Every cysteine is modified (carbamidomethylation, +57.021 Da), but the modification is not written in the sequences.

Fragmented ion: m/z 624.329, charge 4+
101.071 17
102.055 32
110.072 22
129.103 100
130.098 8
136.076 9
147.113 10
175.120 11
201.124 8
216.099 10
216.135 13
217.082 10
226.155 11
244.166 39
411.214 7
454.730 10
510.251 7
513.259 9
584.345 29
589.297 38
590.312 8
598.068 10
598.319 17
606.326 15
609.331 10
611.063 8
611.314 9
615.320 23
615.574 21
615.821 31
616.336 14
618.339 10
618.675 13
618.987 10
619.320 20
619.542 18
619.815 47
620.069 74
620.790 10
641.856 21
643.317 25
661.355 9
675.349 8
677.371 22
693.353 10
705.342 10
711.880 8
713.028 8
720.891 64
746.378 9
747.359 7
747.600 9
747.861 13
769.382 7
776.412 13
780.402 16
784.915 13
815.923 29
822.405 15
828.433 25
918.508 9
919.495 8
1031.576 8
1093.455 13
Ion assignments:
- 147.113: y1
- 244.166: y2
- 584.345: y11++
- 641.856: y12++
- 677.371: y13++
- 720.891: y14++
- 784.915: y15++
- 828.433: y16++
- 713.028: y21+++
- 129.103: y1-H2O
- 226.155: y2-H2O
- 711.880: y14-H2O++
- 776.412: y15-NH3++
- 606.326: b6-NH3
- 693.353: b7-NH3
- 822.405: b8-NH3
- 411.214: b8-H2O++
- 454.730: b9-H2O++
- 101.071: a1
- 619.815: precursor-H2O++++
- 620.069: precursor-NH3++++
- 102.055: E immonium
Leading candidate: QTKPPASESQSADGPVDKDAIKPK (highly likely, 90%)
Molecular formula: C106H176N30O39 | Matched intensity: 51% | Backbone bonds with an ion: 9 of 23 | Measured neutral mass: 2493.287 Da

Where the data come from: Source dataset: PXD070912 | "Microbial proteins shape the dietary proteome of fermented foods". Experimental condition: material: tempeh; extract: SDS lysate, S-Trap tryptic peptides. Peptides were produced with trypsin as the protease. How were the spectra acquired? On Orbitrap Exploris 480, using HCD.